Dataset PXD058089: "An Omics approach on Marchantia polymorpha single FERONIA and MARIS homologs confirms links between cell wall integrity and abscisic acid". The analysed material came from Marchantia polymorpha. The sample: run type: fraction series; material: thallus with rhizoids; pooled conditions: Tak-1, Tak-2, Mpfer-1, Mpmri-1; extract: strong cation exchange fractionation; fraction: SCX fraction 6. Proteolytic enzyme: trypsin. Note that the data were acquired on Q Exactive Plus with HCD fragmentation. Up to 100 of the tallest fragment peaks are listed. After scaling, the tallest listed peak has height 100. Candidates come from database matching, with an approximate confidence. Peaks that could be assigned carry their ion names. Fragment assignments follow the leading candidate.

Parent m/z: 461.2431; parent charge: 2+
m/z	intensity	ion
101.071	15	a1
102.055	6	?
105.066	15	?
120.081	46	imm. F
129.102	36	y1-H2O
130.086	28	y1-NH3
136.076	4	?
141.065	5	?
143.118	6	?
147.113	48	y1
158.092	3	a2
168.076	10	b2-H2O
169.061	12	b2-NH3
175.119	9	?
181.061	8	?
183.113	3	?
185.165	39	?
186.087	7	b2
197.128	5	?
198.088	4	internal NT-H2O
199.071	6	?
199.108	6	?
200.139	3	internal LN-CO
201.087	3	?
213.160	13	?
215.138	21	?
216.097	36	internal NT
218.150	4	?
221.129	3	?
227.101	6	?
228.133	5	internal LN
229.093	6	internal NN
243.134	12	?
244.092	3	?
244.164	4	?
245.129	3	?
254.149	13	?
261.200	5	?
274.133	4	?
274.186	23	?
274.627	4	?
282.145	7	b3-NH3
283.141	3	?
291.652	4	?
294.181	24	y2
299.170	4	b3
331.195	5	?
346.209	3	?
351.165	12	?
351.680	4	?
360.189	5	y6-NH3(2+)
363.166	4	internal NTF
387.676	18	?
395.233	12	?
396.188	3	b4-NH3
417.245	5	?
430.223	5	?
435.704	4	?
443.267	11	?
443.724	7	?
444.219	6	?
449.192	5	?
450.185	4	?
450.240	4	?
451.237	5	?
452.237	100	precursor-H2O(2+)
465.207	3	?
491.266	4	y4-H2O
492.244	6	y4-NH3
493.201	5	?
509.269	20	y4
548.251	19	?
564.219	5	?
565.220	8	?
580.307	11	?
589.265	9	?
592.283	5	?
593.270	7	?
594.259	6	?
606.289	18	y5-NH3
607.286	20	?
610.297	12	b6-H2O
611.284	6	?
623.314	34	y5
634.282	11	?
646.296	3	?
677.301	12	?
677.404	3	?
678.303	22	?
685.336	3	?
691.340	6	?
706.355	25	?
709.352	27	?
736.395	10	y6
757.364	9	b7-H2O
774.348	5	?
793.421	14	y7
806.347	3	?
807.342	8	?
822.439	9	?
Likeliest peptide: QGLNNTFK 99%
Modified residues: none
Mass error: +0.1 ppm
Bond coverage: 6 of 7
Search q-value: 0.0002
Protein: Bet v I/Major latex protein domain-containing protein (AXG93_4776s1200, A0A176VV36)
Location: 137-144
Precursor neutral mass: 920.472 Da